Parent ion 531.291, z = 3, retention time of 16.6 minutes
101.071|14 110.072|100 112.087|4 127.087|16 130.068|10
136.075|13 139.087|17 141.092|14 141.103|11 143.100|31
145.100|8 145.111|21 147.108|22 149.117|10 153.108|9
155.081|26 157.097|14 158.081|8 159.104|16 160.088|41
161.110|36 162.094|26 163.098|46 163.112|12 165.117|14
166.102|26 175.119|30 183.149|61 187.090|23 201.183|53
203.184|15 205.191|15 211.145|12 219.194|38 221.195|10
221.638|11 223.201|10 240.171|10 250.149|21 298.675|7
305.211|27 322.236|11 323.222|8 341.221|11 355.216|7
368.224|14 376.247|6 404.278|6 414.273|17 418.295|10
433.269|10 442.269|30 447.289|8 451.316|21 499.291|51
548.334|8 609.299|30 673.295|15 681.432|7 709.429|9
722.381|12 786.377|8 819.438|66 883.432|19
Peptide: (+304.21)-HGPIPLSTYM(+15.99)R
Match probability: 99%
Modifications: an iTRAQ 8-plex tag on the N-terminus and oxidation on M10
Chemical formula: C64[13C]7H114N19[15N]O19S
Calculated mass: 1590.8495 Da
Share of listed intensity explained: 37%
Cleavages seen: 7 of 10
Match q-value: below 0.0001
From protein: Large ribosomal subunit protein eL21 (A0A3Q1FYU8)
Protein positions: 22-32
Protein's organism: Acanthochromis polyacanthus
Observed mass: 1590.851 Da
Order not shown by the fragments: S7-M10
Ion assignments: y1 = 175.119, y5 = 673.295, y6 = 786.377, y7 = 883.432, b1 = 442.269, b1(2+) = 221.638, b2 = 499.291, b2(2+) = 250.149, b3(2+) = 298.675, b4 = 709.429, b4(2+) = 355.216, y5-64 = 609.299, y6-64 = 722.381, y7-64 = 819.438, a1 = 414.273, a4 = 681.432, imm H = 110.072, imm R-17 = 112.087, imm Y = 136.075, cleaved tag = 305.211

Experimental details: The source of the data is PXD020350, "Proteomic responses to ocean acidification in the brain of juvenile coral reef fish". In terms of species, the sample is from Acanthochromis polyacanthus. Sample conditions: material: whole brain; time: juvenile, 5 weeks old; extract: protein, tryptic peptides, SCX fractionated; mixed channels: control and elevated CO2 (short-term, long-term, inter-generational) for sensitive and tolerant parental phenotypes. The proteins underwent trypsin digestion. Tandem mass spectra were obtained on Q Exactive HF.